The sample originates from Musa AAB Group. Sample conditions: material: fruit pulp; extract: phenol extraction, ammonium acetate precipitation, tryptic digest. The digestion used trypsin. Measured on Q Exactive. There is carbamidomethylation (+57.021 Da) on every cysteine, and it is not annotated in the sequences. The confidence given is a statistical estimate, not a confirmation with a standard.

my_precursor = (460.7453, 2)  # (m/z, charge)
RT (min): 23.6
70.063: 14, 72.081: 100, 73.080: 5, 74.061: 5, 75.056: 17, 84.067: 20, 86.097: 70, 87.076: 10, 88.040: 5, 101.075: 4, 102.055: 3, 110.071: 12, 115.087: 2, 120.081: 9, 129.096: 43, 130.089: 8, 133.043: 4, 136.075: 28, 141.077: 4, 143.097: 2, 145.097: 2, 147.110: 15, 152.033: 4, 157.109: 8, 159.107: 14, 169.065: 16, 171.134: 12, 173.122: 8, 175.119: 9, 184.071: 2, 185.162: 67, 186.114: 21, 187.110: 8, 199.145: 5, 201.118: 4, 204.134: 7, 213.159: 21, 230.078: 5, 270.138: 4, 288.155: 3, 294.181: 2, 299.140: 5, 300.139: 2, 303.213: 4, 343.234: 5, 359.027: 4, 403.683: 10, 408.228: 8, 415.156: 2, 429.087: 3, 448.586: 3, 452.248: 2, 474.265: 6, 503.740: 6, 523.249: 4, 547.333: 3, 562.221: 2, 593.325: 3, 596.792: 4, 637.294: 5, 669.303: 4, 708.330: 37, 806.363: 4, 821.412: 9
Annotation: 147.110 y1+; 294.181 y2+; 408.228 y3+; 523.249 y4+; 637.294 y5+; 708.330 y6+; 821.412 y7+; 213.159 b2+; 185.162 a2+; 230.078 int ND; 415.156 int ANDN; 72.081 V immonium; 86.097 L/I immonium; 88.040 D immonium; 120.081 F immonium
Suggested sequence: VLANDNFK (prob. 99%)
PTMs: none | Mass error: -0.3 ppm | Intensity explained: 49% | Bonds covered: 7 of 7 | From protein: RuBisCO large subunit-binding protein subunit beta, chloroplastic (MUK42_12784, A0A9E7JA17) | Location: 702-709 | Observed mass: 919.476 Da